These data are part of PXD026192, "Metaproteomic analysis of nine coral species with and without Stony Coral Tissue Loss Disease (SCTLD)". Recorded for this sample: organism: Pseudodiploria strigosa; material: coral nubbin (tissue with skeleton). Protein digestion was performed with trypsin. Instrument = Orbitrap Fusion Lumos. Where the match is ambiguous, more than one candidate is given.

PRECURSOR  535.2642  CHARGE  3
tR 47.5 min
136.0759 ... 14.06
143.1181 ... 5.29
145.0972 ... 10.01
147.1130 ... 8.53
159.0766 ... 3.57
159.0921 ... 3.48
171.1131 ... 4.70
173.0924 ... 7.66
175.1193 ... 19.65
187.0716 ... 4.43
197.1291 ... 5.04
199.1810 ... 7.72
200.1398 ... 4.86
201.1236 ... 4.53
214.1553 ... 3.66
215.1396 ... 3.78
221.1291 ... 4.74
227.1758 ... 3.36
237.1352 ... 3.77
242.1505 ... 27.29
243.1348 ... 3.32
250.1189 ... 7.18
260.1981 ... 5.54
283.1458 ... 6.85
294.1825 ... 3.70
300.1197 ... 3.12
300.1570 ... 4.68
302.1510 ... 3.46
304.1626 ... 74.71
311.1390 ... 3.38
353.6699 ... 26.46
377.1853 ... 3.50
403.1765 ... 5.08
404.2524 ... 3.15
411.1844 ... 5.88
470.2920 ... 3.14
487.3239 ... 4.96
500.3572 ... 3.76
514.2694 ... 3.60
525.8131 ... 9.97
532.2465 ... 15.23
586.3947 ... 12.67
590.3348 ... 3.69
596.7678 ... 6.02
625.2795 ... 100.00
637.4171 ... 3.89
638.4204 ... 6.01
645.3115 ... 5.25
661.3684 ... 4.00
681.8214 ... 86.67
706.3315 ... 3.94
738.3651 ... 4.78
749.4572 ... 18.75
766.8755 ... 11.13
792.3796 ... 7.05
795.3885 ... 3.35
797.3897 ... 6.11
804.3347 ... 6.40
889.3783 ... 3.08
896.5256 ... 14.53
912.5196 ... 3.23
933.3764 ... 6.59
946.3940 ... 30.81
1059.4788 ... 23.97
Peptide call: none found
Precursor neutral mass: 1602.771 Da